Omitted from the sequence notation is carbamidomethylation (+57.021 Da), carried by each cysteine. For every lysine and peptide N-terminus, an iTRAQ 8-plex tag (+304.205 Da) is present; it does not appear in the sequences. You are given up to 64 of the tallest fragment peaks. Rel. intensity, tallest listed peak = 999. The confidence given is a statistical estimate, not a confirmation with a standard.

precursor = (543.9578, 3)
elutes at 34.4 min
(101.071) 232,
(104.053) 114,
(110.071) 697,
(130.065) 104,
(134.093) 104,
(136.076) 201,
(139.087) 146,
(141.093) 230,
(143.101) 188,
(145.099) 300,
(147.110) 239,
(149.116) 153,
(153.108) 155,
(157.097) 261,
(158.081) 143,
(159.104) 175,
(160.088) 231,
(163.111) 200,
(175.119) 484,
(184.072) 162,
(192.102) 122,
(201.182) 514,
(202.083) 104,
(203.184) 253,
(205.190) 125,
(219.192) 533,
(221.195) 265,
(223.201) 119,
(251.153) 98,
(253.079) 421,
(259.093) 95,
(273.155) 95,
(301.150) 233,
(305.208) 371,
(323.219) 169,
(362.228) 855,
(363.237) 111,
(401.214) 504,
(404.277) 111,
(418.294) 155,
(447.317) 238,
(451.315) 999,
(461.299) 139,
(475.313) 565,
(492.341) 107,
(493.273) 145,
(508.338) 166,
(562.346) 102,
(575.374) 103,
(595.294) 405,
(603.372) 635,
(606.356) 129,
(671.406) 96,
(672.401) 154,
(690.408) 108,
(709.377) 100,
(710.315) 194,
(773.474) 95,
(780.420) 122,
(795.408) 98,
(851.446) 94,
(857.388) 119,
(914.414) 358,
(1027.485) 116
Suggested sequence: GLQLGFDGHPER
Match confidence: 0.99
Molecular formula: C65[13C]7H112N21[15N]O21
Precursor error: -3.8 ppm
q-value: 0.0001
Protein: Phosphatidylinositol-specific phospholipase C X domain-containing protein (C7M84_007820, A0A3R7PG65)
Protein positions: 248-259
Species: Penaeus vannamei
Observed mass: 1628.852 Da
Peptide ends: one end was not made by the enzyme
Residues the ladder does not order: G8-H9, P10-E11
Fragment ions: y1 175.119 | y3 401.214 | y5 595.294 | y6 710.315 | y7 857.388 | y8 914.414 | y9 1027.485 | b1 362.228 | b2 475.313 | b3 603.372 | b5 773.474 | y3-H2O++ 192.102 | a2 447.317 | a3 575.374 | Q immonium 101.071 | H immonium 110.071 | cleaved tag 305.208

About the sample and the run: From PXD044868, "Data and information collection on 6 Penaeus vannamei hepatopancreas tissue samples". This sample is of Penaeus vannamei origin. Digestion enzyme: trypsin. What were the spectra measured on? Q Exactive HF.